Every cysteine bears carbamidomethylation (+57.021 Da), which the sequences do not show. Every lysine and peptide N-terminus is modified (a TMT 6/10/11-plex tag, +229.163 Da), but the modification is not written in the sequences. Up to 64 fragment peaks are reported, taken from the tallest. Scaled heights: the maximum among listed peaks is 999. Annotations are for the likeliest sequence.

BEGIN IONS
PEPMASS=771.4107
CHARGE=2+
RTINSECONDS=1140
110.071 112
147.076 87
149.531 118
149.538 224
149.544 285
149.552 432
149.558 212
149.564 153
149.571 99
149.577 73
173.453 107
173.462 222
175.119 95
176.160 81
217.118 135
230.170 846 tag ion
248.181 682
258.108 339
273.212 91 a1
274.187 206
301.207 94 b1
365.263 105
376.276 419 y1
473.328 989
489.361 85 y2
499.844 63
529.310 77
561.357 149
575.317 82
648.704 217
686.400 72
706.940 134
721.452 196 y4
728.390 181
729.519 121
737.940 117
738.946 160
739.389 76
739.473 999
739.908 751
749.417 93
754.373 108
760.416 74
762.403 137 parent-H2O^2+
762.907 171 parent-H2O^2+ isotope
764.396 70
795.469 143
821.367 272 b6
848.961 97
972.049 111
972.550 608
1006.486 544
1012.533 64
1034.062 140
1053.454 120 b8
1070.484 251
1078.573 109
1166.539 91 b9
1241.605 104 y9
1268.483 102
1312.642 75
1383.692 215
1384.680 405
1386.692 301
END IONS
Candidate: ASCSADMTIK
Estimated probability: 0.35
Next best: n/a
Neutral mass: 1540.807 Da

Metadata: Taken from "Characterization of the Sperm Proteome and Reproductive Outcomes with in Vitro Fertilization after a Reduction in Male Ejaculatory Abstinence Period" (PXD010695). This one is from Homo sapiens. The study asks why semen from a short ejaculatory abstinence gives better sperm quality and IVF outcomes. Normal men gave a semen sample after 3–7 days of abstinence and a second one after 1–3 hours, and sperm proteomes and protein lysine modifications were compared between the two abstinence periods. Proteolytic enzyme: trypsin. Acquisition: HCD on Orbitrap Fusion.